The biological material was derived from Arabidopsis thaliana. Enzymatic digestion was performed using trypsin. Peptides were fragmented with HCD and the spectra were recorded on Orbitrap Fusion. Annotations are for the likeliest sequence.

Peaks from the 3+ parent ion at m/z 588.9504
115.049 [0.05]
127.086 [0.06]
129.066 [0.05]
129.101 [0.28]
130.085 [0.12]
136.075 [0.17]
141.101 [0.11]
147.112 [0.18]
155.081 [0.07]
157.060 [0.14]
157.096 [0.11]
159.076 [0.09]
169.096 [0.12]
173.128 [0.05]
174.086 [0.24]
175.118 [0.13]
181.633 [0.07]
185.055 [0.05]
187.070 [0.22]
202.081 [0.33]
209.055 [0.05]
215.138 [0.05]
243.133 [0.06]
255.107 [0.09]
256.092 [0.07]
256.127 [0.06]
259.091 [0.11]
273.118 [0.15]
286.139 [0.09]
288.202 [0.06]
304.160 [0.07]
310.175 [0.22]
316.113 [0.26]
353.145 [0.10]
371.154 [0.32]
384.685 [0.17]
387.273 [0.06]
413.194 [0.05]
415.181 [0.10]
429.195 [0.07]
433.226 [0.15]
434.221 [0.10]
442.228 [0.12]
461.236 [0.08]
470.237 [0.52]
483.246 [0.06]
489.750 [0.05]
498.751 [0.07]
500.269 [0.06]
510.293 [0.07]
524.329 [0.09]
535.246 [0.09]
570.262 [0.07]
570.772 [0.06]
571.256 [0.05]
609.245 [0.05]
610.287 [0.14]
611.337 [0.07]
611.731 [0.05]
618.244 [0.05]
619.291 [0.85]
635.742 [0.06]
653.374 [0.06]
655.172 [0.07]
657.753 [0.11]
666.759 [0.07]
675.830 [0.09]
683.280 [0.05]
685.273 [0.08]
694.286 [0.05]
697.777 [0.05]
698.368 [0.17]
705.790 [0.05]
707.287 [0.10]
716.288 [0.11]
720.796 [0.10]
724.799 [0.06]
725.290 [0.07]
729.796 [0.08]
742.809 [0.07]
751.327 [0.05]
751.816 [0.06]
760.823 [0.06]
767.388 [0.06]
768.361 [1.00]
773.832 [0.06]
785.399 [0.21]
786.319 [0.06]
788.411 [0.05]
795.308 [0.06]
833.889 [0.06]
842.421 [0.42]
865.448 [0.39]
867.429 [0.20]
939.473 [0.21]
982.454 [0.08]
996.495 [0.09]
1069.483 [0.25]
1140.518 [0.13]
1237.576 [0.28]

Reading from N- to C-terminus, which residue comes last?
R = arginine.

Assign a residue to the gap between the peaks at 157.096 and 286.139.
It works out to 129.043, which fits glutamate (E) (residue mass 129.043).

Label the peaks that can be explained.
175.118 -> y(1), 304.160 -> y(2), 570.262 -> y(4), 768.361 -> y(6), 384.685 -> y(6) 2+, 867.429 -> y(7), 434.221 -> y(7) 2+, 982.454 -> y(8), 1069.483 -> y(9), 535.246 -> y(9) 2+, 1140.518 -> y(10), 1237.576 -> y(11), 619.291 -> y(11) 2+, 675.830 -> y(12) 2+, 157.096 -> b(2), 286.139 -> b(3), 415.181 -> b(4), 751.327 -> y(6)-NH3, 610.287 -> y(11)-H2O 2+, 129.101 -> a(2), 256.127 -> internal PAS, 316.113 -> internal GEE, 371.154 -> internal PASD, 429.195 -> internal GEEL

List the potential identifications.
VGEELPASDVPTHEER
Match confidence: high, 99%
Other possibilities: nothing close

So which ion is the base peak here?
The ion y(6) accounts for m/z 768.361: the last 6 residues (PTHEER), charge 1+.

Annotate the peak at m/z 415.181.
You are looking at b(4) at m/z 415.181, which corresponds to the first 4 residues (VGEE), charge 1+.

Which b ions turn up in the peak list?
b2, b3 and b4.

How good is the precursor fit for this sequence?
The computed m/z is 588.9515; the error is therefore -1.8 ppm.